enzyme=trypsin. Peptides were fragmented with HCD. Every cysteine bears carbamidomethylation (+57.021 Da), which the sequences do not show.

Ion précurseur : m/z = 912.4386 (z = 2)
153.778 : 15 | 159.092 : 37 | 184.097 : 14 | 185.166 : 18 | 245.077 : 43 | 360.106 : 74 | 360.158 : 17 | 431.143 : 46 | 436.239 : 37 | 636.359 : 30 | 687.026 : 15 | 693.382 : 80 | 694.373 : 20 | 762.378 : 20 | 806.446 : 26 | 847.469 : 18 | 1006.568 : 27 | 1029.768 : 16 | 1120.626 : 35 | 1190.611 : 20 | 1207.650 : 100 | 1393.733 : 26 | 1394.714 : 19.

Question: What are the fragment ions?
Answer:
| m/z | ion |
|---|---|
| 436.239 | y4 |
| 636.359 | y6 |
| 693.382 | y7 |
| 1006.568 | y10 |
| 1120.626 | y11 |
| 1207.650 | y12 |
| 1393.733 | y13 |
| 245.077 | b2 |
| 360.106 | b3 |
| 431.143 | b4 |
| 1190.611 | y12-NH3 |
| 159.092 | imm. W |

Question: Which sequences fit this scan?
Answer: DEDAWSNSLIGSITSTK (0.99)

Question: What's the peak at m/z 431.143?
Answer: m/z: 431.143 | Ion: b4 | Description: the first 4 residues (DEDA), charge 1+